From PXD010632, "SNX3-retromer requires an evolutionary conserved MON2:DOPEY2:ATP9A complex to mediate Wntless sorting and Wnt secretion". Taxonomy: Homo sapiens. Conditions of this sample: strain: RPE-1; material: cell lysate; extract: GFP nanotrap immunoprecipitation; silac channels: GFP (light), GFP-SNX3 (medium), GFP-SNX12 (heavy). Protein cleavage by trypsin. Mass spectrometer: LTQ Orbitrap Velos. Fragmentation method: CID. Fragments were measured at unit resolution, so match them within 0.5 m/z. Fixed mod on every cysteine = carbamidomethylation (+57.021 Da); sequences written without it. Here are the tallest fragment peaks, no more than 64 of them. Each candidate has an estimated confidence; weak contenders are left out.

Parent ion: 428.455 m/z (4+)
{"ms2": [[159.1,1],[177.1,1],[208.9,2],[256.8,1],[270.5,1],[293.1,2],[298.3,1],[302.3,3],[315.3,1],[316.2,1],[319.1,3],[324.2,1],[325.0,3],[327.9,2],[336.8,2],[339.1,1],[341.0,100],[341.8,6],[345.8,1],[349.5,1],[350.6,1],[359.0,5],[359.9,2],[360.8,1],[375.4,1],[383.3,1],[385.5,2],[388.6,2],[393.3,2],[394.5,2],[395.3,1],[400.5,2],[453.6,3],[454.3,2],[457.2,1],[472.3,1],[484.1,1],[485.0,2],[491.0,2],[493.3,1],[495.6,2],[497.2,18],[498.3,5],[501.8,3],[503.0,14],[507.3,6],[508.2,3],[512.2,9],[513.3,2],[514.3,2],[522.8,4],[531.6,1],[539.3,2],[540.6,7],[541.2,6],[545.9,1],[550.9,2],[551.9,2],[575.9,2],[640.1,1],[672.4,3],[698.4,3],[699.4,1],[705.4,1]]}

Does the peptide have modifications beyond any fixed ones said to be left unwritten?
Yes, it carries a heavy SILAC label on K14.

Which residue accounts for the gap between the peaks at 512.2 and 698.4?
Observed difference: 186.2. Matching residue: tryptophan (W). Residue mass: 186.1.

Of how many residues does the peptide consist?
Length: 14 residues.

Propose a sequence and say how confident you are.
- GFHCESSAHWPIFK(+8) 99%

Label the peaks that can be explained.
y8(2+): 497.2
y12(3+): 503.0
y4: 512.2
y9(2+): 540.6
b9(2+): 507.3
y7(2+): 453.6
y5: 698.4
y4 isotope: 513.3
y5 isotope: 699.4

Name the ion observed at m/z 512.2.
m/z 512.2, ion y4, the last 4 residues (PIFK), charge 1+.